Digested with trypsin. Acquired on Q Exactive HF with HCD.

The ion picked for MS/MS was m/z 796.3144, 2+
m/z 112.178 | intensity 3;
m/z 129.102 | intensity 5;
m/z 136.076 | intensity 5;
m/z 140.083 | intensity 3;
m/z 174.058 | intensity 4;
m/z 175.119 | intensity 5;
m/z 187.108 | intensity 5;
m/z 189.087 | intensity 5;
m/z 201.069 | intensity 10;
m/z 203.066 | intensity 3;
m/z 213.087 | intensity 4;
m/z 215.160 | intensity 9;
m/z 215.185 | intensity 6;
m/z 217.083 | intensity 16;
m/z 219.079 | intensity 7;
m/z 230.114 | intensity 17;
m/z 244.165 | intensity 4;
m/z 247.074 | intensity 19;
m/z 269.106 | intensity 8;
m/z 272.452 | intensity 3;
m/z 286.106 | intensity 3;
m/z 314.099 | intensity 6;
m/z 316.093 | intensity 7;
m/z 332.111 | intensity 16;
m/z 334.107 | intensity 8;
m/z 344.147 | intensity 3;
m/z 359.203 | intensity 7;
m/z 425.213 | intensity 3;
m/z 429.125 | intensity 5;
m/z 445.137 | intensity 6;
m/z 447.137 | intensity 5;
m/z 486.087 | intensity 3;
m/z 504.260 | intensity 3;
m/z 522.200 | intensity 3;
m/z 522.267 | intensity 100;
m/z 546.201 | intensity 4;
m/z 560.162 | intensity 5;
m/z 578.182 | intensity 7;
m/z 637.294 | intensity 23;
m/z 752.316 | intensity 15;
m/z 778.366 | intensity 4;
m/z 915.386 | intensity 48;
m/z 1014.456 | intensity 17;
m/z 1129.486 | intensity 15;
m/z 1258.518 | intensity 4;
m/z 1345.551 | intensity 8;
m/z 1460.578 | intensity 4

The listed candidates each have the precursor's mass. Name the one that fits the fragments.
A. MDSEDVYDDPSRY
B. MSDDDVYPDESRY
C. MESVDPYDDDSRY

A

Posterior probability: 99%
Interpreted peaks: 136.076 (Y immonium) | 189.087 (int SE-28) | 203.066 (int DS) | 213.087 (int DP) | 217.083 (int SE) | 219.079 (a2) | 247.074 (b2) | 314.099 (int DSE-18) | 316.093 (b3-18) | 332.111 (int DSE) | 334.107 (b3) | 344.147 (int EDV) | 425.213 (y3) | 445.137 (b4-18) | 447.137 (int DSED) | 504.260 (y4-18) | 522.267 (y4) | 560.162 (b5-18) | 578.182 (b5) | 637.294 (y5) | 752.316 (y6) | 915.386 (y7) | 1014.456 (y8) | 1129.486 (y9) | 1258.518 (y10) | 1345.551 (y11) | 1460.578 (y12)